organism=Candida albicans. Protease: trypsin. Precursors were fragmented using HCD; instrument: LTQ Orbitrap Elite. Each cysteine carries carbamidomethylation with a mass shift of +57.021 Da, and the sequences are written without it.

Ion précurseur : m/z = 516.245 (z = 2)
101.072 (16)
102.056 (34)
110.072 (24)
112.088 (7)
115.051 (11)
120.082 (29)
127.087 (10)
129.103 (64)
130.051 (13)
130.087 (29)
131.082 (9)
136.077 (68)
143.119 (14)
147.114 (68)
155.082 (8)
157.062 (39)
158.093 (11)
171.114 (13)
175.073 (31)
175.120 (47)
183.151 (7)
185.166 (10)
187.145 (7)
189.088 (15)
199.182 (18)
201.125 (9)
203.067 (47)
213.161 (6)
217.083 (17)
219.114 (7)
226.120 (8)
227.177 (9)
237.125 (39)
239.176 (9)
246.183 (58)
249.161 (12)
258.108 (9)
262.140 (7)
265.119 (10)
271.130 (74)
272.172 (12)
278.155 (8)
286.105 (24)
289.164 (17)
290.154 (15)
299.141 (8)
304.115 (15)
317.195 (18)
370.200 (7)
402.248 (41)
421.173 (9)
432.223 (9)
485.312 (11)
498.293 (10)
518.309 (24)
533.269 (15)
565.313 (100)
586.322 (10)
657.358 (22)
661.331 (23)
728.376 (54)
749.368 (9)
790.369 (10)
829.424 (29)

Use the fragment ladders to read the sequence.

Precursor m/z = 516.245, charge = 2+, neutral mass = 1030.475 Da.

y-ion ladder, read starting at the C-terminus, from H2O plus a proton (19.018):
y1 175.120: +156.102 = R
y2 289.164: +114.044 = N
y3 402.248: +113.084 = L/I
y4 565.313: +163.065 = Y
y5 728.376: +163.063 = Y
y6 829.424: +101.048 = T
Delta (MH+ - last y): 202.06 = a gap that could be A + M, or D + S

b ladder, read from the N-terminal end, beginning with a proton (1.007):
b2 203.067: +202.060 = a gap that could be A + M, or D + S
b3 304.115: +101.048 = T

Result: (202.060 Da)TYYLNR, incomplete where a mass is shown. Mass does not tell L from I, so L stands for either.

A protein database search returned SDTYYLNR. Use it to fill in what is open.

202.060 = SD (calculated 202.059)
Whole peptide: calculated 1030.472 Da, measured 1030.475.

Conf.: 0.99
Ion assignments:
175.120 → y1
289.164 → y2
402.248 → y3
565.313 → y4
728.376 → y5
829.424 → y6
203.067 → b2
304.115 → b3
158.093 → y1-NH3
286.105 → b3-H2O
175.073 → a2
112.088 → immonium R-NH3
136.077 → immonium Y